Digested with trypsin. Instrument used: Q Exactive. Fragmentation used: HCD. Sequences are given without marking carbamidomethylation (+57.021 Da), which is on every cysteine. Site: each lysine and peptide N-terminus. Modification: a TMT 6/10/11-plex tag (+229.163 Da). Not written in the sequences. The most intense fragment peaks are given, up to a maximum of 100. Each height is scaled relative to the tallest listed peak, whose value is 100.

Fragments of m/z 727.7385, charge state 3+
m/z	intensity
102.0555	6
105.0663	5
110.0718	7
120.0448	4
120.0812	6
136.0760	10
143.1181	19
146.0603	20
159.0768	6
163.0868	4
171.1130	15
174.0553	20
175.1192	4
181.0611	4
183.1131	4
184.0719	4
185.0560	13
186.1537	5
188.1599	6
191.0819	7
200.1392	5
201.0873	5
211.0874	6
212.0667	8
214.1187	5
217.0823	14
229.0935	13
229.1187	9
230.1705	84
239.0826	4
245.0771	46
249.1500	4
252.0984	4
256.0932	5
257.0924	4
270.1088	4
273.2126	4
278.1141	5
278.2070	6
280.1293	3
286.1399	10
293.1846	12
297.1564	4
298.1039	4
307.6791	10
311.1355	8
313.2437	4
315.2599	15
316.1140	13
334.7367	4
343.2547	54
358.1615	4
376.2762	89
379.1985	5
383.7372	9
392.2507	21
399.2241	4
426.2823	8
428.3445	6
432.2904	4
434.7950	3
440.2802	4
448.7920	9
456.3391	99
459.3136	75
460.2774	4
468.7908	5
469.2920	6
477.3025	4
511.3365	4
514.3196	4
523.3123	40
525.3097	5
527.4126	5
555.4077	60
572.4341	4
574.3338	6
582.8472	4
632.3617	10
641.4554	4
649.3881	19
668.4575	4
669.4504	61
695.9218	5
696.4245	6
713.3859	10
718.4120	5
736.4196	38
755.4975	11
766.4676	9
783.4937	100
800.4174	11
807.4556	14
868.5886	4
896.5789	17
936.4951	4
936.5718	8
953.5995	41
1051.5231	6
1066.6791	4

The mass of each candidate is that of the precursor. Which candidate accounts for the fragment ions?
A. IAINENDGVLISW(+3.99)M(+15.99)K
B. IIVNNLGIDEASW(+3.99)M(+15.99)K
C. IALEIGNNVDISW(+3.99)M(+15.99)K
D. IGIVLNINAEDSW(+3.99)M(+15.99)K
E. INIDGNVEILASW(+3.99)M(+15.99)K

IIVNNLGIDEASW(+3.99)M(+15.99)K (B).

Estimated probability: 0.90
Assigned peaks: 783.4937 = b5; 456.3391 = b2; 376.2762 = y1; 230.1705 = cleaved tag; 459.3136 = y2-CH4SO; 669.4504 = b4; 555.4077 = b3; 343.2547 = b1; 245.0771 = internal DE; 953.5995 = b7; 523.3123 = y2; 736.4196 = y4-CH4SO; 649.3881 = y3-CH4SO; 143.1181 = internal LG-CO; 896.5789 = b6; 315.2599 = a1; 171.1130 = internal LG; 807.4556 = y5-CH4SO; 217.0823 = internal DE-CO; 229.0935 = internal NN; 316.1140 = internal DEA; 755.4975 = a5; 800.4174 = y4; 713.3859 = y3; 286.1399 = internal GID; 229.1187 = internal ID; 766.4676 = b5-NH3; 936.5718 = b7-NH3; 159.0768 = internal AS; 102.0555 = imm E; 428.3445 = a2; 1051.5231 = y7-CH4SO; 278.1141 = internal SW(+3.99); 527.4126 = a3; 214.1187 = internal VN; 201.0873 = internal EA; 868.5886 = a6; 399.2241 = internal LGID; 358.1615 = internal IDE; 936.4951 = y6-CH4SO; 298.1039 = internal DEA-H2O; 641.4554 = a4; 1066.6791 = b8